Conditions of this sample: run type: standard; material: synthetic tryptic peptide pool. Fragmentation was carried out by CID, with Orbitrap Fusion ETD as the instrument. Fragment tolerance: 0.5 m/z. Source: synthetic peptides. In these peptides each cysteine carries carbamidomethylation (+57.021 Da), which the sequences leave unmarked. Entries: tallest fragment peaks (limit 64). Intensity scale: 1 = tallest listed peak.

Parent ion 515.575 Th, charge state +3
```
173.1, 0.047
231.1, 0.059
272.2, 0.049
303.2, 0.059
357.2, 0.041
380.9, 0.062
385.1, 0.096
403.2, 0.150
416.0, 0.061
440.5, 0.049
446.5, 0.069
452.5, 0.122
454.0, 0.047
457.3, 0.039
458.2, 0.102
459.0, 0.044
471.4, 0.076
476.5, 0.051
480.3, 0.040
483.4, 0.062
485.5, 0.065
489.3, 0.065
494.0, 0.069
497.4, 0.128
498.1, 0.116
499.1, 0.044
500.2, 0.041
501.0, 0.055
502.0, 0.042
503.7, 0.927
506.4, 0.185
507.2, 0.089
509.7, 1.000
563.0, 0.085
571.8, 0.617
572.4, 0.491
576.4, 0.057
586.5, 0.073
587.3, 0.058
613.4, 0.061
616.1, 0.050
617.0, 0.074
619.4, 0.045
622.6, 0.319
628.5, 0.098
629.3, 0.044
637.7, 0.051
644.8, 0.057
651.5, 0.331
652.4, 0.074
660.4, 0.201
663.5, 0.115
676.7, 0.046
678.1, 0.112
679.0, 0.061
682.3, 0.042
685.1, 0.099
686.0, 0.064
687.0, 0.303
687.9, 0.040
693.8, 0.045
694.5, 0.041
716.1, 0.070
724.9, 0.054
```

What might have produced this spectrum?
GDETPREPSSWGAR - 99%

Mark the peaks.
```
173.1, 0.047 b2
231.1, 0.059 ?
272.2, 0.049 ?
303.2, 0.059 y3
357.2, 0.041 ?
380.9, 0.062 ?
385.1, 0.096 b4-H2O
403.2, 0.150 b4
416.0, 0.061 ?
440.5, 0.049 ?
446.5, 0.069 ?
452.5, 0.122 ?
454.0, 0.047 ?
457.3, 0.039 ?
458.2, 0.102 ?
459.0, 0.044 ?
471.4, 0.076 ?
476.5, 0.051 ?
480.3, 0.040 ?
483.4, 0.062 ?
485.5, 0.065 ?
489.3, 0.065 y4
494.0, 0.069 ?
497.4, 0.128 ?
498.1, 0.116 ?
499.1, 0.044 ?
500.2, 0.041 ?
501.0, 0.055 ?
502.0, 0.042 ?
503.7, 0.927 ?
506.4, 0.185 ?
507.2, 0.089 ?
509.7, 1.000 parent-H2O+++
563.0, 0.085 ?
571.8, 0.617 y10++
572.4, 0.491 ?
576.4, 0.057 y5
586.5, 0.073 ?
587.3, 0.058 ?
613.4, 0.061 ?
616.1, 0.050 ?
617.0, 0.074 ?
619.4, 0.045 ?
622.6, 0.319 y11++
628.5, 0.098 ?
629.3, 0.044 ?
637.7, 0.051 ?
644.8, 0.057 ?
651.5, 0.331 ?
652.4, 0.074 ?
660.4, 0.201 ?
663.5, 0.115 y6
676.7, 0.046 ?
678.1, 0.112 ?
679.0, 0.061 ?
682.3, 0.042 ?
685.1, 0.099 ?
686.0, 0.064 ?
687.0, 0.303 y12++
687.9, 0.040 ?
693.8, 0.045 ?
694.5, 0.041 ?
716.1, 0.070 ?
724.9, 0.054 ?
```